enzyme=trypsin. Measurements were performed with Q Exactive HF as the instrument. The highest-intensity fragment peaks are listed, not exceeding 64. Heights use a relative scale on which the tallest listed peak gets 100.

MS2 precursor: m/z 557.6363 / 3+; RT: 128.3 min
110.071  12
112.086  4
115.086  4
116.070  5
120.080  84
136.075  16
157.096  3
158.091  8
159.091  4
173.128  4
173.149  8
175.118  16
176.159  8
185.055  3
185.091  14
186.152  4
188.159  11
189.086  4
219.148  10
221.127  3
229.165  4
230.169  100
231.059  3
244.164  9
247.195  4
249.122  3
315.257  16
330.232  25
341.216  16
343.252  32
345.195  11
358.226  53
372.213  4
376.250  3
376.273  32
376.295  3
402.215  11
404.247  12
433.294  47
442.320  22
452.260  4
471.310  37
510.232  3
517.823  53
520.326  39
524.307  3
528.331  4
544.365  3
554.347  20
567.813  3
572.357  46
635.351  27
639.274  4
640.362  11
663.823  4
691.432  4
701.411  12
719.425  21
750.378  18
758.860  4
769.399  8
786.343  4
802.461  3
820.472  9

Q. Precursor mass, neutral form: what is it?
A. Result 1669.887 Da; calc: (m/z − 1.00728) × 3.

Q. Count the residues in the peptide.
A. A total of 11 residues.

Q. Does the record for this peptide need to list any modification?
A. Yes, it carries a TMT 6/10/11-plex tag on the N-terminus and a TMT 6/10/11-plex tag on K11.

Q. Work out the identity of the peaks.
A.
  230.169 cleaved tag
  120.080 immonium F
  358.226 b1
  433.294 y2
  572.357 b3
  520.326 y3
  471.310 b2
  376.273 y1
  635.351 y4
  330.232 a1
  719.425 b4
  554.347 b3-18
  750.378 y5
  701.411 b4-18
  820.472 b5
  691.432 a4
  231.059 int DD
  802.461 b5-18
  544.365 a3
  221.127 int TF-28
  249.122 int TF

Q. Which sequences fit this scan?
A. (tmt)-QLTFTTDDSGK(tmt)
Confidence: very high, 99%

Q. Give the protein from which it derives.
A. Translin-associated protein X (Tsnax, Q9JHB5, Rattus norvegicus), residues 151 to 161.

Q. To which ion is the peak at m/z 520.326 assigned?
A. The peak at m/z 520.326 belongs to y3, i.e. the last 3 residues (SGK), charge 1+.

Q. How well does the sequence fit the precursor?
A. With a calculated m/z of 557.6382, the error comes to -3.5 ppm.

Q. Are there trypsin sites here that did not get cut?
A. No, none.